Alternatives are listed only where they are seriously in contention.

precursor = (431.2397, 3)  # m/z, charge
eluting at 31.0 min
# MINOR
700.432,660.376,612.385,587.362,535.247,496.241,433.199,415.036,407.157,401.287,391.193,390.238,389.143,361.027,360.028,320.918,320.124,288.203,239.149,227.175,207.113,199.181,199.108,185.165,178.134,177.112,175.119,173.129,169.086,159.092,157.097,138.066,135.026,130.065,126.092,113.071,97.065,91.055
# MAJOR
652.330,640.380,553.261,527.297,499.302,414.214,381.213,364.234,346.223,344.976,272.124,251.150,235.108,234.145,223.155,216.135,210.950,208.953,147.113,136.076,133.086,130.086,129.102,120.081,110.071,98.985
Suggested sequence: HIIYIVGDFSK
Chance of being right: 99%
Lower-ranked matches: nothing close
Mods: none
Elemental formula: C62H94N14O16
Monoisotopic mass: 1290.6972 Da
Share of listed intensity explained: 74%
Bonds covered: 9 of 10
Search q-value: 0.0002
Organism: Drosophila melanogaster
Residues the ladder does not order: H1-I2
Matched peaks: 110.071 imm. H | 120.081 imm. F | 129.102 y1-18 | 130.086 y1-17 | 136.076 imm. Y | 147.113 y1 | 157.097 VG internal | 199.181 II-28 internal | 207.113 FS-28 internal | 216.135 y2-18 | 223.155 a2 | 227.175 II internal | 234.145 y2 | 235.108 FS internal | 251.150 b2 | 272.124 VGD internal | 320.124 GDF internal | 346.223 b3-18 | 364.234 b3 | 381.213 y3 | 390.238 IIY internal | 407.157 GDFS internal | 496.241 y4 | 499.302 a4 | 527.297 b4 | 535.247 y5-18 | 553.261 y5 | 612.385 a5 | 640.380 b5 | 652.330 y6

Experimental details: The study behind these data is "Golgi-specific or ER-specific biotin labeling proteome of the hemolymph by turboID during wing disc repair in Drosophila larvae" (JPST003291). Sample organism: Drosophila melanogaster. Conditions of this sample: material: larval hemolymph; genotype: fat body Mgat2-V5-TurboID (Golgi-targeted); treatment: wing disc ablation. Enzyme: trypsin. Spectra were recorded on Q Exactive using HCD fragmentation.